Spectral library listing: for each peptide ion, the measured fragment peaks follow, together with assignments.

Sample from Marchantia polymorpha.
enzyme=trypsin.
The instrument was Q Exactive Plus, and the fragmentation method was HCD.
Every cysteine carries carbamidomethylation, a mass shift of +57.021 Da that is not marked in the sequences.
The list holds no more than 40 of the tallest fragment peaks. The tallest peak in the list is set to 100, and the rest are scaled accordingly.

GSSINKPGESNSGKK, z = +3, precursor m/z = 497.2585
110.072 16
117.066 21 a2
129.102 100 y1-H2O
130.086 18 y1-NH3
136.075 12
145.061 18 b2
147.113 27 y1
155.118 11
173.129 24 int. SI-CO
175.119 26
201.123 8 int. SI
209.092 10
214.082 10 b3-H2O
226.118 20
234.145 12
243.145 20 int. NK
246.132 7
322.152 8
357.673 15
402.236 20 y4-NH3
415.189 9
418.204 7
452.228 16 y9^2
479.204 11
480.218 8
487.717 13
490.897 10
491.250 13 precursor-H2O^3
505.236 14
516.279 12 y10^2
529.235 16
544.235 9
564.783 7 y11-NH3^2
573.299 33 y11^2
586.254 13
620.334 10 y6
629.844 18 y12^2
673.357 38 y13^2
775.346 15
903.453 61 y9
Match probability: 99%

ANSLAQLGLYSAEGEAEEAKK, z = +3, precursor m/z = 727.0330
101.071 16 Q immonium
120.081 21
129.102 35 y1-H2O
136.075 67 Y immonium
141.065 33
147.112 22 y1
169.060 40 b2-NH3
173.128 27 int. SL-CO
186.087 100 b2
200.102 46 int. AQ
201.123 28 int. SL
255.108 85 b3-H2O
273.118 82 b3
313.186 18 int. LAQ
340.196 16
341.181 46
368.192 24 b4-H2O
369.175 23 b4-NH3
457.244 17 b5
475.286 17 y4
574.772 17 y11^2
656.305 31 y12^2
675.365 27 y6
741.356 73 y14^2
797.898 69 y15^2
852.923 30 y16-H2O^2
853.417 48 y16-NH3^2
861.429 66 y8
873.420 19
897.447 86 y17^2
953.988 20 y18^2
972.473 17
990.470 47 y9
997.508 29 y19^2
1002.526 20
1061.507 44 y10
1148.539 91 y11
1311.602 72 y12
1481.706 47 y14
1594.797 17 y15
Match probability: 99%